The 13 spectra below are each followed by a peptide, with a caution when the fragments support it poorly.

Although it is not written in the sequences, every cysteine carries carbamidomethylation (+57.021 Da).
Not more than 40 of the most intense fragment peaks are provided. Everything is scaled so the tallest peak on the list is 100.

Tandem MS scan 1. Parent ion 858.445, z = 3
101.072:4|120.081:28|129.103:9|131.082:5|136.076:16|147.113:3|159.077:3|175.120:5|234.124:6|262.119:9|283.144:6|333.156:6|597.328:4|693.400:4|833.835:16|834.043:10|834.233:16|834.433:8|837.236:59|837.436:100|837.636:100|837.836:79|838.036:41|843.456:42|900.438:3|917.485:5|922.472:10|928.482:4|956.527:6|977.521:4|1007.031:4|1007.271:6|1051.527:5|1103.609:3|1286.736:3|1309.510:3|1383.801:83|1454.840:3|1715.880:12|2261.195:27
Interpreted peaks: 120.081 -> imm F, 129.103 -> y1-H2O, 147.113 -> y1
Candidate peptides:
1. VPPVPPN(deam)AALKAEKEPEGTSHEFK, 35%
2. KETGSLLTSFLVSFMVDARGGAMR, 15%
Neutral mass: 2572.313 Da

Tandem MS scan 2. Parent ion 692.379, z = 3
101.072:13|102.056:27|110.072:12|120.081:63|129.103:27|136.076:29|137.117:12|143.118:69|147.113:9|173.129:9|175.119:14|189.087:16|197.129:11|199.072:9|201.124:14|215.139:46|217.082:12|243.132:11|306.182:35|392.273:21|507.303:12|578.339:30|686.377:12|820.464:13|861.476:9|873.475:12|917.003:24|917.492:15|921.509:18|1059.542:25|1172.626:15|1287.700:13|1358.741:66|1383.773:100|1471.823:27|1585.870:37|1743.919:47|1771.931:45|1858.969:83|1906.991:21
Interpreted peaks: 120.081 -> imm F, 215.139 -> a2, 578.339 -> y5, 102.056 -> a1, 917.003 -> y16^2+, 392.273 -> y3, 921.509 -> y8, 820.464 -> y7, 137.117 -> y1-H2O, 686.377 -> p-H2O^3+, 507.303 -> y4, 873.475 -> y15^2+, 243.132 -> b2, 861.476 -> b8-NH3
Candidate peptides:
1. EISGLK(+8)ELFETELADAR(+10)K(+8), 90%
Mods: a heavy SILAC label on K6, a heavy SILAC label on R17 and a heavy SILAC label on K18; Molecular formula: C72[13C]18H149N15[15N]8O31; Bonds covered: 7 of 17; Neutral mass: 2074.115 Da

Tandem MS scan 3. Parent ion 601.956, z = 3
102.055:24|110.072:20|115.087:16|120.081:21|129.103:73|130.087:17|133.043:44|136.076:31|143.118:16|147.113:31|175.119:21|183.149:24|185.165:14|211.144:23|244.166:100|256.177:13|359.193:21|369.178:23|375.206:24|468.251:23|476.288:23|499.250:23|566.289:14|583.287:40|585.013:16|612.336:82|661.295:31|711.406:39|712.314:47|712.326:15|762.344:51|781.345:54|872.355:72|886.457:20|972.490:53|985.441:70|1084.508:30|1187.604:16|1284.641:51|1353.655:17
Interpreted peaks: 612.336 -> y6, 102.055 -> imm E, 499.250 -> y5, 120.081 -> imm F
Candidate peptides:
1. IDEFTTATPTDLGEAGR(+10), 60%
Neutral mass: 1802.846 Da

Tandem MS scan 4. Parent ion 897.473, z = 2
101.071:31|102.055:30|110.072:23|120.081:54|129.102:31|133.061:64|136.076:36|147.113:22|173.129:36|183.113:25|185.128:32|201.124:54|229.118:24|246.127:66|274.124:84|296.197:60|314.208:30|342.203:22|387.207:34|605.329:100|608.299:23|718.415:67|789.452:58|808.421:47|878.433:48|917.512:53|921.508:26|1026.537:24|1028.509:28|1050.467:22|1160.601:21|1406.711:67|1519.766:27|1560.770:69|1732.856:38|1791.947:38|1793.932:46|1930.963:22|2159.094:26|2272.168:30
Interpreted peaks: 274.124 -> b2, 1406.711 -> y12, 246.127 -> a2, 296.197 -> internal LLS-H2O, 120.081 -> imm F, 808.421 -> y7, 387.207 -> b3, 129.102 -> y1-H2O, 101.071 -> imm Q, 102.055 -> imm E, 314.208 -> internal LLS, 921.508 -> y8, 608.299 -> y5, 342.203 -> internal LID, 147.113 -> y1
Candidate peptides:
1. CLIDQELLSLANFEK via the M+1 peak, 80%
Neutral mass: 1792.931 Da (M+1 peak)

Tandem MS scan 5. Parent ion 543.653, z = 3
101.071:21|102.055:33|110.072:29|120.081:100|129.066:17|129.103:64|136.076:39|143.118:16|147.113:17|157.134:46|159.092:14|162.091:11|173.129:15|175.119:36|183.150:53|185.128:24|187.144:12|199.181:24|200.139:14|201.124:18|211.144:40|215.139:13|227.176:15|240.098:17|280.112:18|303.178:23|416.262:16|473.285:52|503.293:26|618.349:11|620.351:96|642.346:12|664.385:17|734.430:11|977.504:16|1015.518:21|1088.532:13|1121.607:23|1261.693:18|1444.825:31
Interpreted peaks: -
Candidate peptides: unassigned
Neutral mass: 1627.937 Da

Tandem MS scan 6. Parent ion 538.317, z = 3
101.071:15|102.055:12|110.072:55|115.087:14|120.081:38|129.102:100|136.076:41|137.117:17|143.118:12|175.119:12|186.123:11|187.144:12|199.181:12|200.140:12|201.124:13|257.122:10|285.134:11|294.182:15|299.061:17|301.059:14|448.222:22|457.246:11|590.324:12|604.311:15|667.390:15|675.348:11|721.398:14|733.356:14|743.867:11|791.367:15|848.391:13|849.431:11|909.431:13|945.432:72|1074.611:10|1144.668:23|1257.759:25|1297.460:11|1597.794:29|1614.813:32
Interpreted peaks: 1257.759 -> y13, 1144.668 -> y12, 137.117 -> y1-H2O, 667.390 -> y7, 115.087 -> a2, 721.398 -> b16-NH3^2+, 457.246 -> y5, 257.122 -> b3
Candidate peptides:
1. AANVLGAVNK(+8)PLSSAGK(+8), 75%
Neutral mass: 1611.929 Da

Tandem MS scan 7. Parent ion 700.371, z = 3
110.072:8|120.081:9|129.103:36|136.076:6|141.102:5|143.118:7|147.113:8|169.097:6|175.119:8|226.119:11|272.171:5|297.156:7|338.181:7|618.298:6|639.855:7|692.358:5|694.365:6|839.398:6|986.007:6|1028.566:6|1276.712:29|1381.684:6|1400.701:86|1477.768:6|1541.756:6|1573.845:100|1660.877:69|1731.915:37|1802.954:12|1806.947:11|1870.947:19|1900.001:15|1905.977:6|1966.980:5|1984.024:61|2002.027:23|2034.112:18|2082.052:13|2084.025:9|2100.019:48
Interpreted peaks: 1573.845 -> y15, 1660.877 -> y16, 1731.915 -> y17, 1276.712 -> y12, 1900.001 -> y19, 1802.954 -> y18, 226.119 -> internal AGP, 175.119 -> y1, 297.156 -> b4
Candidate peptides:
1. AAGPAASPAEPQAPAAAEPLRR, 75%
Neutral mass: 2098.091 Da

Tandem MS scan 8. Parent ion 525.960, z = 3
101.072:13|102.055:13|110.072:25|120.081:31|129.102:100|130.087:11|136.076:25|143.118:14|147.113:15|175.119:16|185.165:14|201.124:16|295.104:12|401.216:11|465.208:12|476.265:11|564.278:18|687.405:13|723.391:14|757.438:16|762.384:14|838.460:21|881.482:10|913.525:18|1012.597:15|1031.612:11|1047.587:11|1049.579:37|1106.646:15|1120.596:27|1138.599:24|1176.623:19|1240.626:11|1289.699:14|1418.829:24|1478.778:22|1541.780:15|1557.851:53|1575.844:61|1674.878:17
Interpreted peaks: 129.102 -> y1-H2O, 147.113 -> y1, 723.391 -> y12^2+, 101.072 -> imm Q, 687.405 -> y6, 102.055 -> imm E, 130.087 -> y1-NH3
Candidate peptides:
1. KCLEEKVEILQGK via the M+2 peak, 70%
Neutral mass: 1574.858 Da (M+2 peak)

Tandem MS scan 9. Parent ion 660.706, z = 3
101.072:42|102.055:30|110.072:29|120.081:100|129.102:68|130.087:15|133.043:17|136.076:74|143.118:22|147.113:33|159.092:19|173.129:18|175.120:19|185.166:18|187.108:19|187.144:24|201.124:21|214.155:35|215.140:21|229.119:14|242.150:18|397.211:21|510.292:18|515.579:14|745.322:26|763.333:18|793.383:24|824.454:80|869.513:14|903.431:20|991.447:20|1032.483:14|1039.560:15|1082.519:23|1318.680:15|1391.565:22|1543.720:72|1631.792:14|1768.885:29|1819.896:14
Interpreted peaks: 824.454 -> y7, 136.076 -> imm Y, 129.102 -> y1-H2O, 101.072 -> imm Q, 147.113 -> y1, 397.211 -> y3, 510.292 -> y4, 130.087 -> y1-NH3, 869.513 -> b8
Candidate peptides:
1. KLLTQN(deam)GITSVSQVISYK, 75%
2. KLLTQ(deam)NGITSVSQVISYK, 15%
Same sequence; the site is what is uncertain.
Neutral mass: 1979.096 Da

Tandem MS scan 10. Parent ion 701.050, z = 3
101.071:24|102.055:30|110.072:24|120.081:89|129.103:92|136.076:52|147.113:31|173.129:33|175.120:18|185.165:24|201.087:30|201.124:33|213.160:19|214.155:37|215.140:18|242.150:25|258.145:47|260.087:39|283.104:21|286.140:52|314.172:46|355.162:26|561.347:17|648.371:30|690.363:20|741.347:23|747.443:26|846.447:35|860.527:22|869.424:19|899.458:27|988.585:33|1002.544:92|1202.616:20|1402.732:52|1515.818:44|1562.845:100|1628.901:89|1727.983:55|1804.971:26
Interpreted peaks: 129.103 -> y1-H2O, 1628.901 -> y15, 1727.983 -> y16, 1402.732 -> y13, 258.145 -> internal GSL, 1515.818 -> y14, 260.087 -> b3, 147.113 -> y1, 355.162 -> b4-H2O, 110.072 -> imm H, 1202.616 -> y11
Candidate peptides:
1. DGSLVLLSLTSHTGWVTSVK via the M+1 peak, 90%
Mods: none; Molecular formula: C94H154N24O30; Bonds covered: 7 of 19; Neutral mass: 2100.128 Da (M+1 peak)

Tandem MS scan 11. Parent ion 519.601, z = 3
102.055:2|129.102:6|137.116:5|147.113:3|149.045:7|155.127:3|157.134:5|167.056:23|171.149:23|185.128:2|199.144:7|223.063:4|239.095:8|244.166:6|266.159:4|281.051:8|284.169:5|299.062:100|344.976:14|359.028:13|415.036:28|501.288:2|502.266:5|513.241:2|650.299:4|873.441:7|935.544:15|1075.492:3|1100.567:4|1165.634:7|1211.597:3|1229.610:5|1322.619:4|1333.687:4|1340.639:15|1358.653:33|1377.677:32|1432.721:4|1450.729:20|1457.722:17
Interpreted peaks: 1358.653 -> y11, 171.149 -> a2, 1457.722 -> y12, 1340.639 -> y11-H2O, 199.144 -> b2, 873.441 -> y7, 284.169 -> y2, 137.116 -> y1-H2O, 1229.610 -> y10, 1100.567 -> y9, 266.159 -> y2-H2O, 650.299 -> y5, 155.127 -> y1, 1211.597 -> y10-H2O, 102.055 -> imm E, 513.241 -> y4
Candidate peptides:
1. VVEENISK(+8)HNDEK(+8), 99%
Mods: a heavy SILAC label on K8 and a heavy SILAC label on K13; Molecular formula: C52[13C]12H105N15[15N]4O25; Bonds covered: 9 of 12; Neutral mass: 1555.781 Da

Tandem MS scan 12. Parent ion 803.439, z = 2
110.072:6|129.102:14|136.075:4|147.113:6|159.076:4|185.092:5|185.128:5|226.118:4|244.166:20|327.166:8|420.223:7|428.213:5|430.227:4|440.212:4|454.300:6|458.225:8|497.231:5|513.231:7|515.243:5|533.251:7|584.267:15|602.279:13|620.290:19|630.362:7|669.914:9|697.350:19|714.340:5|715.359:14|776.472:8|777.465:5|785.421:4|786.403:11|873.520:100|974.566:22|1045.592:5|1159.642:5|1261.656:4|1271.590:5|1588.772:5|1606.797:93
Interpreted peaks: 873.520 -> y8, 974.566 -> y9, 244.166 -> y2, 129.102 -> y1-H2O, 776.472 -> y7, 327.166 -> b4-H2O, 630.362 -> internal PPPQPI, 420.223 -> internal PPPQ, 454.300 -> y4, 147.113 -> y1, 1045.592 -> y10, 1159.642 -> y11, 714.340 -> b8-H2O, 428.213 -> b5-H2O, 226.118 -> b3-H2O
Candidate peptides:
1. AATTTNATPPPQPIPK via the M+1 peak, 99%
Mods: none; Molecular formula: C71H117N19O23; Bonds covered: 8 of 15; Neutral mass: 1604.863 Da (M+1 peak)

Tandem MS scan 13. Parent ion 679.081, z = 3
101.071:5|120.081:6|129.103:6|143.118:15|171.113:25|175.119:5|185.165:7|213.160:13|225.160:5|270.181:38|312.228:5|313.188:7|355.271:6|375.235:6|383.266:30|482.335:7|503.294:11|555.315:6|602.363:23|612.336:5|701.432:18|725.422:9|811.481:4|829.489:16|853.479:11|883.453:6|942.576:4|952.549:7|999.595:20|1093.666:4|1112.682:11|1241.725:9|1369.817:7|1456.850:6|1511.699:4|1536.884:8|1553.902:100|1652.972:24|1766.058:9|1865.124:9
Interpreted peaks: -
Candidate peptides: unidentified
Neutral mass: 2034.221 Da

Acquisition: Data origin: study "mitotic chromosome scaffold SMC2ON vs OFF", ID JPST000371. Organism: Gallus gallus. The study compares the protein composition of mitotic chromosome scaffolds from chicken cells with the condensin subunit SMC2 switched on or off. It uses SILAC labelling so that both conditions are mixed and quantified within the same runs. Proteolysis: trypsin. Measurements were performed with LTQ Orbitrap Velos as the instrument.